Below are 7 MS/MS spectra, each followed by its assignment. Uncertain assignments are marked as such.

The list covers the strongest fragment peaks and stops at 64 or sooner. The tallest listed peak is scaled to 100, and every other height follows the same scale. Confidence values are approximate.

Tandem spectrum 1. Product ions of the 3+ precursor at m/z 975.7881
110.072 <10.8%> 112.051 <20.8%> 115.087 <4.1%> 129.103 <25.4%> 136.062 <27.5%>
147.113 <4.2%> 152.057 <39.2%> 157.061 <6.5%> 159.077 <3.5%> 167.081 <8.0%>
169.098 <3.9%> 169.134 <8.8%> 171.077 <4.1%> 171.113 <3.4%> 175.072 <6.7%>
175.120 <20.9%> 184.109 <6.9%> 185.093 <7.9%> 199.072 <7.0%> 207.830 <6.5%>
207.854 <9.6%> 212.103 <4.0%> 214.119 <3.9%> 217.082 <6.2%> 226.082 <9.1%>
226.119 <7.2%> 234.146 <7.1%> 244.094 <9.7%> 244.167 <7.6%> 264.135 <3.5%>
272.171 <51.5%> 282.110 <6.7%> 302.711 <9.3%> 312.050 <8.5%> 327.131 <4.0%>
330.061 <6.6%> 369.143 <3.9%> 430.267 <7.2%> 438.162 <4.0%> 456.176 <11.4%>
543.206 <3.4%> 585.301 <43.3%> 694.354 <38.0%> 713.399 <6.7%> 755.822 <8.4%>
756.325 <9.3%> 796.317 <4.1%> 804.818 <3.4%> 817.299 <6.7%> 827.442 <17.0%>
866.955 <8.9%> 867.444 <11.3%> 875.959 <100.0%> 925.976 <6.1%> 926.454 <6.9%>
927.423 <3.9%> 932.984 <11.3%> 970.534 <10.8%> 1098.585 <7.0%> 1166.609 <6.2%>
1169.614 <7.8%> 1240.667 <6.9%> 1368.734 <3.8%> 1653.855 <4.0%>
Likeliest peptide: SSSTES[Phospho]STTINPPSTGAAAQGSLKPSEPR - 0.20; else SSS[Phospho]TESSTTINPPSTGAAAQGSLKPSEPR - 0.15; else S[Phospho]SSTESSTTINPPSTGAAAQGSLKPSEPR - 0.15; else SSST[Phospho]ESSTTINPPSTGAAAQGSLKPSEPR - 0.10
Ion assignments for the leading candidate: 157.06 = b2-H2O+; 159.08 = int(TG); 167.08 = int(PS-H2O); 175.07 = b2+; 175.12 = y1+; 184.11 = int(NP-CO); 185.09 = int(PS); 199.07 = int(SE-H2O); 212.10 = int(NP); 214.12 = int(AAA); 217.08 = int(SE); 244.09 = b3-H2O+; 272.17 = y2+; 585.30 = y5+; 713.40 = y6+; 827.44 = y17++; 866.96 = y18-H2O++; 867.44 = y18-NH3++; 875.96 = y18++; 932.98 = y19++; 970.53 = y9+; 1098.59 = y10+; 1169.61 = y11+; 1240.67 = y12+; 1368.73 = y14+; 1653.86 = y17+

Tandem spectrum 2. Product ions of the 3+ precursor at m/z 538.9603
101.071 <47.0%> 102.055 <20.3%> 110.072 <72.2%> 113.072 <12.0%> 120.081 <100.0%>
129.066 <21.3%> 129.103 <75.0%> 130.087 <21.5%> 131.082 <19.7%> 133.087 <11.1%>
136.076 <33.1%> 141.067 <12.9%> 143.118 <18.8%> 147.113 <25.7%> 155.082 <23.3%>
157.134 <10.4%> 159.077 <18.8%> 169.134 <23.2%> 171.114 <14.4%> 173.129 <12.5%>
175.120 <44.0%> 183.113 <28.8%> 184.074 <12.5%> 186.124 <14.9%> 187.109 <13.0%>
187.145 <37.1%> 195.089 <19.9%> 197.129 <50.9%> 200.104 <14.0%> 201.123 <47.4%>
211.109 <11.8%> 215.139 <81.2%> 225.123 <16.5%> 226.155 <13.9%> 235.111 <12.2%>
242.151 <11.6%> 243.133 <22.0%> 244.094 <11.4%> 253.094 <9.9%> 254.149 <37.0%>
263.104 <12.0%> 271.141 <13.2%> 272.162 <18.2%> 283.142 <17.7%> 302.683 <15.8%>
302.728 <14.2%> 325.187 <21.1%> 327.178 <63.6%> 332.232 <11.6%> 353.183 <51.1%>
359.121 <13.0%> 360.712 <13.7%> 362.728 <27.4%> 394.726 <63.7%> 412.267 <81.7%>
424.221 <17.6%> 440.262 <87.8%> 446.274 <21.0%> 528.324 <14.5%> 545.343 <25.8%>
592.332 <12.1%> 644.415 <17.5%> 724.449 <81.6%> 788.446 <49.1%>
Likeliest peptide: GTIEVDGADLVVNGKK - 0.90
Ion assignments: 102.06 = Imm-E; 129.10 = y1-H2O+; 130.09 = y1-NH3+; 131.08 = a2+; 141.07 = b2-H2O+; 147.11 = y1+; 159.08 = b2+; 254.15 = b3-H2O+; 272.16 = b3+; 332.23 = y3+; 446.27 = y4+; 545.34 = y5+; 644.42 = y6+

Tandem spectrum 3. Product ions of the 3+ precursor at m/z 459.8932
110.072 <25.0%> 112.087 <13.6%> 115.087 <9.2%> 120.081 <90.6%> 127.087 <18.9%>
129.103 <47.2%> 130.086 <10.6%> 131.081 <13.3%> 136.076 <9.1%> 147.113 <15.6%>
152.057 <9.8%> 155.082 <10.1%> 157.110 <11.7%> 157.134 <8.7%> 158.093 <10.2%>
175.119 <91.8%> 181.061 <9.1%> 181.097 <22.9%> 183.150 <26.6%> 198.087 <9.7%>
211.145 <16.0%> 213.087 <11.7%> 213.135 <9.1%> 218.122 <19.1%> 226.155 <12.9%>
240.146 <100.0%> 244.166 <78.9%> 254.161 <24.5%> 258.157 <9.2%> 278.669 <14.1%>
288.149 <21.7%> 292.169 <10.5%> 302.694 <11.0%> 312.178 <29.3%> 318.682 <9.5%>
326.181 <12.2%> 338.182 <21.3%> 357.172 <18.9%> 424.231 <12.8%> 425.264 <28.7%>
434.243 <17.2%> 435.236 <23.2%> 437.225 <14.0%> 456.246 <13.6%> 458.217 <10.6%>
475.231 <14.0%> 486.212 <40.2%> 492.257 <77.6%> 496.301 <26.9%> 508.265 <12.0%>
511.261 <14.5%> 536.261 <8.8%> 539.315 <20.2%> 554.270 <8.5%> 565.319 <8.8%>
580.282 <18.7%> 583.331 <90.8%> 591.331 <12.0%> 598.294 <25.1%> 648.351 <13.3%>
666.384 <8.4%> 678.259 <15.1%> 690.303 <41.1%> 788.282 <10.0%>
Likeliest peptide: RPTS[Phospho]SSVSALHR - 0.40; else RPT[Phospho]SSSVSALHR - 0.30; else RPTSS[Phospho]SVSALHR - 0.20; else RPTSSS[Phospho]VSALHR - 0.05
Ion assignments for the leading candidate: 110.07 = Imm-H; 112.09 = Imm-R-NH3; 157.11 = y1-H2O+; 158.09 = y1-NH3+; 175.12 = y1+; 213.14 = y3++; 254.16 = b2+; 292.17 = y5++; 312.18 = y2+; 338.18 = b3-NH3+; 424.23 = b4-H3PO4+; 425.26 = y3+; 496.30 = y4+; 511.26 = b5-H3PO4+; 565.32 = y5-H2O+; 583.33 = y5+; 598.29 = b6-H3PO4+; 678.26 = b6-H2O+

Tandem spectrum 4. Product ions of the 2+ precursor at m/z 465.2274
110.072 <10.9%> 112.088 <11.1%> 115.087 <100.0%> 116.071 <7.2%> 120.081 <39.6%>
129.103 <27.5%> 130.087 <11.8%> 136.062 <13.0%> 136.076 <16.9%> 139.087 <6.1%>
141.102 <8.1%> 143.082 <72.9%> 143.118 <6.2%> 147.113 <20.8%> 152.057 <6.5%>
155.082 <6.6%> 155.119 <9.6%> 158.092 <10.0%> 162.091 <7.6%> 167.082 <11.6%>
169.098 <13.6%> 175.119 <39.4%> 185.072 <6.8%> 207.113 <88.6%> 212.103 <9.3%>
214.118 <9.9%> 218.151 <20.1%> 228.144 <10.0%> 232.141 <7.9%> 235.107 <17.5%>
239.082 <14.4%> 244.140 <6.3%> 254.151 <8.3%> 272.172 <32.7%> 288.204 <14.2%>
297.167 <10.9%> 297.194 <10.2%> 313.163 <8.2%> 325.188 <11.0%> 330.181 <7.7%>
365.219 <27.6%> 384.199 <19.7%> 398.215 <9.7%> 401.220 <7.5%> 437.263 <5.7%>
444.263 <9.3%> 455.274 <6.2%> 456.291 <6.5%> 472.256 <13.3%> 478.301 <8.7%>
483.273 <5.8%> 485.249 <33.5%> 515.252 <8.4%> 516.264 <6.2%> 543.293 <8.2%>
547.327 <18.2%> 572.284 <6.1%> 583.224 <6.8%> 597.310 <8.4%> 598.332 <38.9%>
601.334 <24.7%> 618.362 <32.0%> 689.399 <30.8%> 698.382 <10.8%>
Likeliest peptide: AAAAS[Phospho]IFAK - 0.99
Ion assignments: 115.09 = a2+; 120.08 = Imm-F; 129.10 = y1-H2O+; 130.09 = y1-NH3+; 143.08 = b2+; 147.11 = y1+; 214.12 = b3+; 218.15 = y2+; 365.22 = y3+; 478.30 = y4+; 547.33 = y5-H3PO4+; 618.36 = y6-H3PO4+; 689.40 = y7-H3PO4+

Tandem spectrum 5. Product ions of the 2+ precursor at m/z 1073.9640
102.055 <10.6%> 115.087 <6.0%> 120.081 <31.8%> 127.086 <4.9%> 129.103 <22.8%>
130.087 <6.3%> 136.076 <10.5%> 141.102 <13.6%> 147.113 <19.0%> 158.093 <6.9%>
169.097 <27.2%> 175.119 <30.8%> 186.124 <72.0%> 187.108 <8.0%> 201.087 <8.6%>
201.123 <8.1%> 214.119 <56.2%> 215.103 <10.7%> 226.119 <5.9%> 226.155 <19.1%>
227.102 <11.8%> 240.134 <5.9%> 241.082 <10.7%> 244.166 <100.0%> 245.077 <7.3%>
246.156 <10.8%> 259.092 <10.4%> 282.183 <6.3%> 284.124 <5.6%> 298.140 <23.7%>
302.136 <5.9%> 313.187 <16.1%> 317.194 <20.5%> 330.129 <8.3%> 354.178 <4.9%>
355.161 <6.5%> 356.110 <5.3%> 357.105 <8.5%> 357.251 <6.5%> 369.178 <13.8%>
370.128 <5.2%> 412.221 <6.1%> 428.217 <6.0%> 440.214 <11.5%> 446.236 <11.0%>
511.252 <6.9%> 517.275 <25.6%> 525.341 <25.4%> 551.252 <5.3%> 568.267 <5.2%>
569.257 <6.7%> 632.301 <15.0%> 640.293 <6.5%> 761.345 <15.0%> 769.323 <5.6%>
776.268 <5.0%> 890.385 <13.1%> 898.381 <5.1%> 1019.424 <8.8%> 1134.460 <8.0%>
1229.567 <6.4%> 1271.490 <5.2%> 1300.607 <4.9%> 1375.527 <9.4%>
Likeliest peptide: NVVDSAYAFS[Phospho]DEDEPAIPK - 0.99
Ion assignments: 102.06 = Imm-E; 120.08 = Imm-F; 129.10 = y1-H2O+; 130.09 = y1-NH3+; 136.08 = Imm-Y; 141.10 = int(PA-CO); 147.11 = y1+; 169.10 = int(PA); 186.12 = a2+; 187.11 = int(VD-CO); 214.12 = b2+; 215.10 = int(VD); 226.16 = y2-H2O+; 227.10 = int(EP); 244.17 = y2+; 245.08 = int(DE); 282.18 = int(PAI); 284.12 = int(VDS-H2O); 298.14 = int(EPA); 302.14 = int(VDS); 313.19 = b3+; 357.25 = y3+; 428.22 = b4+; 525.34 = y5+; 569.26 = b6-NH3+; 1134.46 = b10+; 1229.57 = y11-H3PO4+; 1300.61 = y12-H3PO4+

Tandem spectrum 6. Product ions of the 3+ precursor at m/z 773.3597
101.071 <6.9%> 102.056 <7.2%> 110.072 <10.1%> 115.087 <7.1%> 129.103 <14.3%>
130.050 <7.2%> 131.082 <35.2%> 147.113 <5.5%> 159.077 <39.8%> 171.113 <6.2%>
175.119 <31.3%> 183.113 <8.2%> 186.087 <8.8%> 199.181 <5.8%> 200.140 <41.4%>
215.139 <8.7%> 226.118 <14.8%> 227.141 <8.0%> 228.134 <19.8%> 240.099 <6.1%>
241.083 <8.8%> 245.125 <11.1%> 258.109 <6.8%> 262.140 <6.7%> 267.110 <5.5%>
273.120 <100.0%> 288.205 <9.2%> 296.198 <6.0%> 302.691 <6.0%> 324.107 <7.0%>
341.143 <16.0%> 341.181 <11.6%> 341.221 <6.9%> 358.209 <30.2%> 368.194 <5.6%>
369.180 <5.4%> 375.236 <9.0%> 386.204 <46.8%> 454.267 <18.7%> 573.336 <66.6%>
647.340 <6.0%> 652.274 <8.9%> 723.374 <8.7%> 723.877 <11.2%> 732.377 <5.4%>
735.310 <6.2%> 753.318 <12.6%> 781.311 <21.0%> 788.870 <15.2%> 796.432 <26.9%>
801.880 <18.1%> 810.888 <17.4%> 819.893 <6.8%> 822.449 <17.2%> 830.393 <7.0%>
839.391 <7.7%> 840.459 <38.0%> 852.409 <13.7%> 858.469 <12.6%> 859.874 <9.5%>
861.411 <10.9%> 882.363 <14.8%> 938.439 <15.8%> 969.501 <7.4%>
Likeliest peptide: SANLITPQDSSHEPTS[Phospho]PTSLR - 0.85; else SANLITPQDSSHEPT[Phospho]SPTSLR - 0.10
Ion assignments for the leading candidate: 101.07 = Imm-Q; 102.06 = Imm-E; 110.07 = Imm-H; 131.08 = a2+; 159.08 = b2+; 175.12 = y1+; 186.09 = int(AN); 200.14 = int(NL-CO); 215.14 = int(IT); 226.12 = int(PQ); 228.13 = int(NL); 245.13 = a3+; 267.11 = int(HE); 273.12 = b3+; 288.21 = y2+; 341.22 = int(NLI); 358.21 = y3-NH3+; 368.19 = b4-H2O+; 369.18 = b4-NH3+; 375.24 = y3+; 386.20 = b4+; 573.34 = y5+; 652.27 = int(PQDSSH); 810.89 = y15-H3PO4++; 840.46 = y8-H3PO4+; 859.87 = y15++; 861.41 = y16-H3PO4++; 938.44 = y8+; 969.50 = y9-H3PO4+

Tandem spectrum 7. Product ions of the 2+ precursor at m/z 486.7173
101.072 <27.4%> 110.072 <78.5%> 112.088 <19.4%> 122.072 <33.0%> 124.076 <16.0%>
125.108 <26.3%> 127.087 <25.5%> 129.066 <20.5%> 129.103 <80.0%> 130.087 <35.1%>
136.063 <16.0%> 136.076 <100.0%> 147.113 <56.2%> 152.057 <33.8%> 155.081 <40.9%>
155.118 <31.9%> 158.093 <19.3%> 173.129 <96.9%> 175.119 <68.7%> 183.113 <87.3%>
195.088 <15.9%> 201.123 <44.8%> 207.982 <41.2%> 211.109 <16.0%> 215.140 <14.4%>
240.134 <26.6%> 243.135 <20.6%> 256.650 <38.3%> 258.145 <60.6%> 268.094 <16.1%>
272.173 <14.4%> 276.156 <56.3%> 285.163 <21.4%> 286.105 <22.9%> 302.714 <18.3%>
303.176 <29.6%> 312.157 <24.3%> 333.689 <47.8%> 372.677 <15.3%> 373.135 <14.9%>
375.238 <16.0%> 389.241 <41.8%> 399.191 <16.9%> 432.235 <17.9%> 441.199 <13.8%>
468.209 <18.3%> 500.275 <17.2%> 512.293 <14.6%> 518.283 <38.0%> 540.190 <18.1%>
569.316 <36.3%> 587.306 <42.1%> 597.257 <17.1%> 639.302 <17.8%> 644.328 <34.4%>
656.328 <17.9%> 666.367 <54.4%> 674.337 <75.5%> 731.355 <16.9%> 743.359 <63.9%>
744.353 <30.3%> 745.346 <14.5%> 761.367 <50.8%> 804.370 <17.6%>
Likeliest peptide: LSSS[Phospho]EIEK - 0.60; else LSS[Phospho]SEIEK - 0.35
Ion assignments for the leading candidate: 129.10 = y1-H2O+; 130.09 = y1-NH3+; 147.11 = y1+; 173.13 = a2+; 183.11 = b2-H2O+; 201.12 = b2+; 258.15 = y2-H2O+; 276.16 = y2+; 389.24 = y3+; 500.28 = y4-H2O+; 518.28 = y4+; 587.31 = y5-H3PO4+; 674.34 = y6-H3PO4+; 761.37 = y7-H3PO4+

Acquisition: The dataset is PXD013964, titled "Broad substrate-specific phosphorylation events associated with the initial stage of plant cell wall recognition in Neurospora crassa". organism=Neurospora crassa. enzyme=trypsin. The data come from Q Exactive.